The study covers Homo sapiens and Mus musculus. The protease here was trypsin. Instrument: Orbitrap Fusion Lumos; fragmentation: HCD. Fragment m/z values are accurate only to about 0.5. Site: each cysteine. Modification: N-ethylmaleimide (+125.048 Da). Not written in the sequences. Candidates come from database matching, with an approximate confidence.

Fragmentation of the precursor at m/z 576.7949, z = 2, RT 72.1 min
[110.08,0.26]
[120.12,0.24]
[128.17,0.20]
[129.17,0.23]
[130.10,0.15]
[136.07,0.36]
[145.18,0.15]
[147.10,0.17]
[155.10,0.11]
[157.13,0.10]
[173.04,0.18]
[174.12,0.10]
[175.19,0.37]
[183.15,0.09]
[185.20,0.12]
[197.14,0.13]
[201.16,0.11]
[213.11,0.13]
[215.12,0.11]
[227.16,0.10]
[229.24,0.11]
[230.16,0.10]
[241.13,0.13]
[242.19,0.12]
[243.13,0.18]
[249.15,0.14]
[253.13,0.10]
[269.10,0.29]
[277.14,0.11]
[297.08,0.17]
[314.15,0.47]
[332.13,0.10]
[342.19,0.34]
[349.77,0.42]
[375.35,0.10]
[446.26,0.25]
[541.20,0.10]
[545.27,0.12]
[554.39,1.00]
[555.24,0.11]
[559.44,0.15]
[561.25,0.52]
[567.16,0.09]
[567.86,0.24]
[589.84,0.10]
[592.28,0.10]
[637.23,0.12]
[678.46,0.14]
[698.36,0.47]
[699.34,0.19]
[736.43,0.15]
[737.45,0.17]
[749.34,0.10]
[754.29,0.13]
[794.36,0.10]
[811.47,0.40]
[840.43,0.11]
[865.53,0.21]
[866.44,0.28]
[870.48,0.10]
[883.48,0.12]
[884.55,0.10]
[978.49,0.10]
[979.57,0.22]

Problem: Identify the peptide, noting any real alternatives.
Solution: CLLHDSIAR (0.99)

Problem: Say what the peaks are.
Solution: 175.19 = y1, 446.26 = y4, 561.25 = y5, 698.36 = y6, 349.77 = y6^2, 811.47 = y7, 342.19 = b2, 592.28 = b4, 794.36 = b6, 978.49 = b8, 157.13 = y1-18, 201.16 = a1, 314.15 = a2, 567.86 = precursor-18^2, 110.08 = Imm-H, 699.34 = y6+i

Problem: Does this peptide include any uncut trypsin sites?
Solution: Missed cleavages: none.

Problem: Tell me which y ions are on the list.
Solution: y1, y4, y5, y6 and y7.